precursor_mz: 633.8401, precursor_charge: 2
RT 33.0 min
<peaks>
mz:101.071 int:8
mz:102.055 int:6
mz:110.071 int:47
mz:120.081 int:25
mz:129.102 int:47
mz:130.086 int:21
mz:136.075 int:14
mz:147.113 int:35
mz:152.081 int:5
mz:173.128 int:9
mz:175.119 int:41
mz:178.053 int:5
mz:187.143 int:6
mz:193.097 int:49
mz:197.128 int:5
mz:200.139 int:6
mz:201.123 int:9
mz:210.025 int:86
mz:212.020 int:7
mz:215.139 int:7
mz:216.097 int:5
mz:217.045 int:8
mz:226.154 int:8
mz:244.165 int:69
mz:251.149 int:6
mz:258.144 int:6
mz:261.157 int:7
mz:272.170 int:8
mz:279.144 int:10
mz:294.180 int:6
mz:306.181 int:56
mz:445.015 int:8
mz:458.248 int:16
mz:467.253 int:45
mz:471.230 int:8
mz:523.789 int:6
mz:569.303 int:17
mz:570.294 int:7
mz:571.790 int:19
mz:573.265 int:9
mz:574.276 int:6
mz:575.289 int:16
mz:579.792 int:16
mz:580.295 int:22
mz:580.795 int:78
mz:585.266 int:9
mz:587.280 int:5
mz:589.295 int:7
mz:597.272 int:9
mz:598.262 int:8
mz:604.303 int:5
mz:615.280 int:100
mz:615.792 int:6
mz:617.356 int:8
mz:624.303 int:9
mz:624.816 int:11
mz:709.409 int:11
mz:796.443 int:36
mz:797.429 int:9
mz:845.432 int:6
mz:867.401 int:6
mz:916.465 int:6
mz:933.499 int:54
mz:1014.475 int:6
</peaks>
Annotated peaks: y1+ +R = 175.119, y6+ = 709.409, y7+ +S = 796.443, y8+ +H = 933.499, y8++ = 467.253, y9++ +I = 523.789, b3+ +(+57.02)-YIH = 471.230, y8-NH3+ = 916.465, y8-H2O++ = 458.248, a1+ = 193.097, a2+ = 306.181, imm(H) = 110.071, imm(Y) = 136.075
Best candidate: (+57.02)-YIHSANVLHR (prob. 60%)

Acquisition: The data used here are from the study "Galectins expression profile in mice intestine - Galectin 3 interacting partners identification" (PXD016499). Sample from Mus musculus. Digestion was done with trypsin. Fragmentation by HCD.